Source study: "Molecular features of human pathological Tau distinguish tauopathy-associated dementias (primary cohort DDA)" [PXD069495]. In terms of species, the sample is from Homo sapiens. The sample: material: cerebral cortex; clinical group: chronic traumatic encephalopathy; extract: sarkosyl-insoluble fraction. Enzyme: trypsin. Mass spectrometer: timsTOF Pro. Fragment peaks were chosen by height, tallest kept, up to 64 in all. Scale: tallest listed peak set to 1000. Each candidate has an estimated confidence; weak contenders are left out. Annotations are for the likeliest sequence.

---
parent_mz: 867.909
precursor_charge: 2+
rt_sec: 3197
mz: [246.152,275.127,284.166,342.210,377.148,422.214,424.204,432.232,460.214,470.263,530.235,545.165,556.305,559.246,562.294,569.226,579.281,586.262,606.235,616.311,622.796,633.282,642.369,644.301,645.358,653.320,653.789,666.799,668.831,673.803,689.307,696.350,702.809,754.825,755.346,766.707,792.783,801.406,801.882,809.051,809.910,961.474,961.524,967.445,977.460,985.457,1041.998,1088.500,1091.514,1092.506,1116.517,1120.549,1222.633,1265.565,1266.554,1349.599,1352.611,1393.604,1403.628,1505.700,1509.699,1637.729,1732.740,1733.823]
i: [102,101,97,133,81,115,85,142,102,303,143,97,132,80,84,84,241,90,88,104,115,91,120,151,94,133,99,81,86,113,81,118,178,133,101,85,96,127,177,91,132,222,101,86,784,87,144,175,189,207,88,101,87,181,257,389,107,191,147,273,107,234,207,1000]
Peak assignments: 342.21 -> b3; 422.21 -> y3; 470.26 -> b4; 616.31 -> a5; 633.28 -> y10++; 644.30 -> b5; 801.41 -> y13-H2O++; 801.88 -> y13-NH3++; 977.46 -> y8; 1091.51 -> y9; 1265.57 -> y10; 1393.60 -> y11
Suggested sequence: DILQC[Propionamide]NPDTEIC[Propionamide]TK, 0.90
Formula: C71H119N19O27S2 | Explained intensity: 25% | Bonds covered: 5 of 13 | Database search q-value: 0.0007 | Neutral mass: 1733.803 Da | Order not fixed by the main ion series: D1-L3, P7-I11, C12-K14